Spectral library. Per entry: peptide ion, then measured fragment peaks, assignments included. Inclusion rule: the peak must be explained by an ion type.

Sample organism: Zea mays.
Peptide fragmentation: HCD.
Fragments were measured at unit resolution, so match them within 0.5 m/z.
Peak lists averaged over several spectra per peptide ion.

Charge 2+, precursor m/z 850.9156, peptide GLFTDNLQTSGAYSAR
BEGIN PEAKS
'136.1': 18 <immonium Y>
'143.1': 15 <a2>
'171.1': 9 <b2>
'175.2': 19 <y1>
'246.2': 10 <y2>
'318.3': 9 <b3>
'333.3': 19 <y3>
'401.3': 6 <b4-18>
'478.3': 8 <y4-18>
'496.3': 21 <y4>
'567.4': 11 <y5>
'624.4': 26 <y6>
'625.5': 7 <y6 13C>
'631.4': 18 <b6-17>
'632.4': 7 <b6-17 13C>
'711.4': 43 <y7>
'712.5': 15 <y7 13C>
'744.4': 14 <b7-17>
'745.5': 8 <b7-17 13C>
'761.4': 9 <b7>
'794.5': 8 <y8-18>
'812.5': 86 <y8>
'813.5': 27 <y8 13C>
'922.5': 14 <y9-18>
'923.5': 22 <y9-17>
'924.5': 7 <y9-17 13C>
'940.5': 100 <y9>
'941.5': 34 <y9 13C>
'990.7': 7 <b9>
'1053.6': 38 <y10>
'1054.6': 16 <y10 13C>
'1150.6': 6 <y11-17>
'1167.7': 40 <y11>
'1168.6': 17 <y11 13C>
'1265.7': 6 <y12-17>
'1282.7': 29 <y12>
'1283.7': 13 <y12 13C>
'1383.7': 26 <y13>
'1384.7': 15 <y13 13C>
END PEAKS
Chance of being right: 0.99

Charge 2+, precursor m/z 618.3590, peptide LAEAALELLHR
BEGIN PEAKS
'312.1': 33 <y2>
'538.3': 56 <y4>
'667.4': 71 <y5>
'851.4': 100 <y7>
'852.4': 39 <y7 13C>
'1051.5': 59 <y9>
'1052.5': 43 <y9 13C>
'1122.5': 20 <y10>
END PEAKS
Chance of being right: 0.99

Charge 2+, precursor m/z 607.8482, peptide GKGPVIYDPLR
BEGIN PEAKS
'136.1': 11 <immonium Y>
'169.1': 17 <b2-17>
'175.1': 33 <y1>
'186.1': 25 <b2>
'225.1': 8 <b3-18>
'243.1': 6 <b3>
'322.1': 5 <b4-18>
'367.1': 8 <y3-18>
'368.2': 9 <y3-17>
'385.2': 100 <y3>
'386.2': 15 <y3 13C>
'486.7': 10 <y8^2+>
'500.2': 8 <y4>
'552.2': 6 <b6>
'579.5': 4 <y10^2+>
'663.3': 36 <y5>
'664.3': 11 <y5 13C>
'776.4': 36 <y6>
'777.3': 15 <y6 13C>
'830.4': 8 <b8>
'831.4': 5 <b8 13C>
'875.5': 13 <y7>
'876.5': 5 <y7 13C>
'972.5': 21 <y8>
'973.4': 16 <y8 13C>
'1029.5': 61 <y9>
'1030.4': 38 <y9 13C>
END PEAKS
Chance of being right: 0.99